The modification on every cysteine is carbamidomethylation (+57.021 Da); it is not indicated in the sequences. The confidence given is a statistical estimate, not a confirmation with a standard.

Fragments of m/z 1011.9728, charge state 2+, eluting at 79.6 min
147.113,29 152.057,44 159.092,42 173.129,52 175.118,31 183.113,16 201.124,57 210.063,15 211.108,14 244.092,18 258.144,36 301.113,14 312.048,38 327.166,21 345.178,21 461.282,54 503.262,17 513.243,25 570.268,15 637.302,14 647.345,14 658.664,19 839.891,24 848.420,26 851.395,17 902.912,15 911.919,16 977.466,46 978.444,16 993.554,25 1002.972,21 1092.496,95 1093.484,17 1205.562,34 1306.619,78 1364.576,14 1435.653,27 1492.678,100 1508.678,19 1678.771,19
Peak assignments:
1492.678: y14
1092.496: y10
1306.619: y12
201.124: b2
461.282: y4
173.129: a2
977.466: y9
159.092: Imm-W
258.144: b3
1205.562: y11
147.113: y1
1435.653: y13
848.420: y8
513.243: b5-H2O
839.891: y15(2+)
1002.972: p-H2O(2+)
345.178: b4
327.166: b4-H2O
1678.771: y15
183.113: b2-H2O
911.919: y17(2+)
902.912: y17-H2O(2+)
570.268: b6-H2O
301.113: internal NAD
647.345: y6
Peptide: SLGSWGETIDESNADSARK
ID confidence: confident
Mods: none; Chemical formula: C83H131N25O34; Monoisotopic mass: 2021.9290 Da; Precursor error: +1.0 ppm; Matched intensity: 74%; Cleavages seen: 13 of 18; Taxon: Caenorhabditis elegans; Measured neutral mass: 2021.931 Da; Order taken from the database: S1-L2, S12-N13, A14-D15, S16-R18

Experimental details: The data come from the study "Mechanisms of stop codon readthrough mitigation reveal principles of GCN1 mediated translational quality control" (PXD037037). Species listed for the study: Caenorhabditis elegans and Homo sapiens. Protein digestion was performed with trypsin. Spectra were acquired by HCD fragmentation; the instrument was Q Exactive HF.